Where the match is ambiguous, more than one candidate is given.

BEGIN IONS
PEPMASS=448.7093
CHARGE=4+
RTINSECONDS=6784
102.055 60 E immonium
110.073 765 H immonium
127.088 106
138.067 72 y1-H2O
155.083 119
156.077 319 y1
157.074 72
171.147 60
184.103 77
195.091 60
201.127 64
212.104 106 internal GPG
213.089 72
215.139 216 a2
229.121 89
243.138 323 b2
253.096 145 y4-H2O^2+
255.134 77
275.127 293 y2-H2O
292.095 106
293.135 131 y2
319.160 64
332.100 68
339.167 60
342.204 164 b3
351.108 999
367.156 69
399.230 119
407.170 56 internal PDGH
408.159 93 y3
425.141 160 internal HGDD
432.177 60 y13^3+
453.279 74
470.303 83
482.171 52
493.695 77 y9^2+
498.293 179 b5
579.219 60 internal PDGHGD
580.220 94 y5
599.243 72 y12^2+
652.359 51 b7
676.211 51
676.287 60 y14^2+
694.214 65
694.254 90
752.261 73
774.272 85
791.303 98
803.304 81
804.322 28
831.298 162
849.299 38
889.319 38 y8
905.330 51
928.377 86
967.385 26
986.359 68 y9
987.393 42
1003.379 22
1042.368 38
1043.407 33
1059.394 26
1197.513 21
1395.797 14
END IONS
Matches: {"LEVVGPGGPPDGHGDDHH": 0.99}
Elemental formula: C76H110N24O27
Precursor error: +6.1 ppm
Matched intensity: 50%
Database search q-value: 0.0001
Precursor neutral mass: 1790.808 Da

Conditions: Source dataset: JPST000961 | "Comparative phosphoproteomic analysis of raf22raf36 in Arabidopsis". Taxonomy: Arabidopsis thaliana. Proteolysis: trypsin. For these measurements the instrument was TripleTOF 5600.